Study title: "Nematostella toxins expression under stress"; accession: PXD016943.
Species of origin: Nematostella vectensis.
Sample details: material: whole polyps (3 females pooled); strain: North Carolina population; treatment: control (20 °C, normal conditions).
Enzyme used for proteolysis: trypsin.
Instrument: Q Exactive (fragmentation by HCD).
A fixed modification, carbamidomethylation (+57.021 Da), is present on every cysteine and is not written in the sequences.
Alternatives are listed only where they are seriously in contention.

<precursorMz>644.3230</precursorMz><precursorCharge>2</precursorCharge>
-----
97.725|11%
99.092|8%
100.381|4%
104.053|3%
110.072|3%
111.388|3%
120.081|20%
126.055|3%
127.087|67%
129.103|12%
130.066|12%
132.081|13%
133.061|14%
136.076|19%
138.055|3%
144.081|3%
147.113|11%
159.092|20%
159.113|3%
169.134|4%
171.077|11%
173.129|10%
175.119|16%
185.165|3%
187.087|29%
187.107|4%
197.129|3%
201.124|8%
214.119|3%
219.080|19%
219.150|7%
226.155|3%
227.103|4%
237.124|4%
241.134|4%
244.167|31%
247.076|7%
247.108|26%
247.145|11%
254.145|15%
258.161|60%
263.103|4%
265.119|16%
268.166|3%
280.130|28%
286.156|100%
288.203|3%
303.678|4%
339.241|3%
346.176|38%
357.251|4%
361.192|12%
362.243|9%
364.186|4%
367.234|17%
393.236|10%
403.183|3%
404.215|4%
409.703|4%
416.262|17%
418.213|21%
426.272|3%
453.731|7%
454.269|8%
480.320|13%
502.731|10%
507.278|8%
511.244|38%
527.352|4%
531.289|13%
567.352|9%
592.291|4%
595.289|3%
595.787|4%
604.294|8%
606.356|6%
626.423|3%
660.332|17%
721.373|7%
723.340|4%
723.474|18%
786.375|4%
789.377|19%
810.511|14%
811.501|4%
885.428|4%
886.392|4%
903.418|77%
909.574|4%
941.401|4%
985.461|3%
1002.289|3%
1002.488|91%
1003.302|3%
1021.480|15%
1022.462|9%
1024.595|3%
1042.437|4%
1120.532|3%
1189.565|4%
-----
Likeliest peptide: VWVNEEDQLR
Posterior probability: 0.99
Mods: none | Calculated mass: 1286.6255 Da | Precursor error: +4.6 ppm | Explained intensity: 34% | Cleavages seen: 8 of 9 | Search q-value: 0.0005 | Precursor neutral mass: 1286.631 Da | Specificity: one end was not made by the enzyme | Order not shown by the fragments: V1-W2
Ions assigned: 159.092 [immonium W], 175.119 [y(1)], 258.161 [a(2)], 286.156 [b(2)], 288.203 [y(2)], 416.262 [y(3)], 531.289 [y(4)], 660.332 [y(5)], 789.377 [y(6)], 886.392 [y(7)-NH3], 903.418 [y(7)], 985.461 [y(8)-NH3], 1002.488 [y(8)]